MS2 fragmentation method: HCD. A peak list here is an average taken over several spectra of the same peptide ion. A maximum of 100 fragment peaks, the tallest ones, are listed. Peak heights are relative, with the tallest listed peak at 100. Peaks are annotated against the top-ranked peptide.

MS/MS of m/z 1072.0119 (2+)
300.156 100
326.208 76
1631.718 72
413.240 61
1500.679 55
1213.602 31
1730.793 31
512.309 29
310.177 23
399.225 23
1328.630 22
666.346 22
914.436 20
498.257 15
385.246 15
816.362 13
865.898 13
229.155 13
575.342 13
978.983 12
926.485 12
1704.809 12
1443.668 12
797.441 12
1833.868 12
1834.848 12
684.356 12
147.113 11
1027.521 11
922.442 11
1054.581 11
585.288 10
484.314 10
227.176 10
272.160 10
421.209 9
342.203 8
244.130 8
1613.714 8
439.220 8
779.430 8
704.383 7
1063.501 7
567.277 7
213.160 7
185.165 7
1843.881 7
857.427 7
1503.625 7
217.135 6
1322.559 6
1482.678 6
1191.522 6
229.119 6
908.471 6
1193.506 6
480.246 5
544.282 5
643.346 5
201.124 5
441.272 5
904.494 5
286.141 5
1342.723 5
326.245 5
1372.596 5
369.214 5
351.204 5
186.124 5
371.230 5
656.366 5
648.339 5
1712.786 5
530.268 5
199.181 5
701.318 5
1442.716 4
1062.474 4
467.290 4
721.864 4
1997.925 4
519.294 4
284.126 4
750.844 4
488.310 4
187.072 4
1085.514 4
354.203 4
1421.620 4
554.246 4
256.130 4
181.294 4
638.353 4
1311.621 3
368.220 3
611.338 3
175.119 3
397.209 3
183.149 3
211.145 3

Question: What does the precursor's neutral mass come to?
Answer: A neutral mass of 2142.009 Da follows from (m/z − 1.00728) × 2.

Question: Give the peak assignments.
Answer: 147.11 = y1, 310.18 = y2, 439.22 = y3, 554.25 = y4, 701.32 = y5, 857.43 = y6, 914.44 = y7, 1027.52 = y8, 1213.60 = y9, 1328.63 = y10, 1443.67 = y11, 1500.68 = y12, 750.84 = y12^2, 1631.72 = y13, 816.36 = y13^2, 1730.79 = y14, 865.90 = y14^2, 1843.88 = y15, 922.44 = y15^2, 978.98 = y16^2, 187.07 = b2, 300.16 = b3, 413.24 = b4, 512.31 = b5, 643.35 = b6, 1442.72 = b13, 721.86 = b13^2, 1704.81 = b15, 1833.87 = b16, 421.21 = y3-H2O, 1482.68 = y12-H2O, 1613.71 = y13-H2O, 1712.79 = y14-H2O, 272.16 = a3, 385.25 = a4, 484.31 = a5, 1063.50 = prec-NH3^2, 185.17 = int LV-CO, 199.18 = int IL-CO, 201.12 = int DI-CO, 213.16 = int LV, 227.18 = int IL, 229.12 = int DI, 326.25 = int ILV, 342.20 = int DIL, 441.27 = int DILV, 1834.85 = b16+i

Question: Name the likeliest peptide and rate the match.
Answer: ADILVMGDDWLGRFDEYK
How sure: high